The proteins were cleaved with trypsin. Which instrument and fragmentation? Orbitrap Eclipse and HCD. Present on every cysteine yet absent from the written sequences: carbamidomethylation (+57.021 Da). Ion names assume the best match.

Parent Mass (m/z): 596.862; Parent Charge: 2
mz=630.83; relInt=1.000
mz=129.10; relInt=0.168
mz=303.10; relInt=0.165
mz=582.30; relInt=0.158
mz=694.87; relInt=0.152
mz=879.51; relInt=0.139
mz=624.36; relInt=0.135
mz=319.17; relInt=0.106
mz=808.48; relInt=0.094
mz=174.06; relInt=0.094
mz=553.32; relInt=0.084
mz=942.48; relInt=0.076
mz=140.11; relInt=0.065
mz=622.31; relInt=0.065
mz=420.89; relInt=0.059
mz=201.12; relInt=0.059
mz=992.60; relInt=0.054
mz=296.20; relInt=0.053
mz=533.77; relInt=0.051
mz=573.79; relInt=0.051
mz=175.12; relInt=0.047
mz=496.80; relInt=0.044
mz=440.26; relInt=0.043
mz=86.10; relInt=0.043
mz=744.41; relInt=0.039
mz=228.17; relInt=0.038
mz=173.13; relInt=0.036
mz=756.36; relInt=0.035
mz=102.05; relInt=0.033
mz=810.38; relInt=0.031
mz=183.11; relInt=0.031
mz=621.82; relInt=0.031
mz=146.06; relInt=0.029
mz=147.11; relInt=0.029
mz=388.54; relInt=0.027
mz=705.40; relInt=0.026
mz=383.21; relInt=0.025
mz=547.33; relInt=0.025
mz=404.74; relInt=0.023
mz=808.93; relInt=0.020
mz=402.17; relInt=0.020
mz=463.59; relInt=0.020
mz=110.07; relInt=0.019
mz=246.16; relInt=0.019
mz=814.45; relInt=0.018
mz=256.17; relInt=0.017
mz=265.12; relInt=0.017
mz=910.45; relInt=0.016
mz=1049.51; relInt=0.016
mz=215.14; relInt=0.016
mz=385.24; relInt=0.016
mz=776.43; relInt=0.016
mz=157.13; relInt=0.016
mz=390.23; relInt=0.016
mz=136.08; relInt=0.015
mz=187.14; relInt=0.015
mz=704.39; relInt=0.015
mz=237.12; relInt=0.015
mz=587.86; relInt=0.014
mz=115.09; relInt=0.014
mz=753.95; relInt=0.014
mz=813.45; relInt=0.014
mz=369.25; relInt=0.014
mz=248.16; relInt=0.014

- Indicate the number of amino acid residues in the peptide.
  It has 11 residues.

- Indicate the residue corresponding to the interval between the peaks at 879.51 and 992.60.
  The step is 113.09; leucine or isoleucine (L/I) has residue mass 113.08 and matches it.

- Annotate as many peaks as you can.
  175.12 y1 +R
246.16 y2 +A
383.21 y3 +H
553.32 y5 +GI
624.36 y6 +A
808.48 y7 +K[Propionyl]
404.74 y7²⁺
879.51 y8 +A
440.26 y8²⁺
992.60 y9 +I
496.80 y9²⁺
547.33 y10²⁺ +T
201.12 b2 +VT
385.24 b4 +IA
183.11 b2-H2O
296.20 b3-H2O
173.13 a2
587.86 parent-H2O²⁺
369.25 int. IAK[Propionyl]
86.10 Imm-L/I
110.07 Imm-H

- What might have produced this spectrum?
    VTIAK[Propionyl]AGIHAR 90%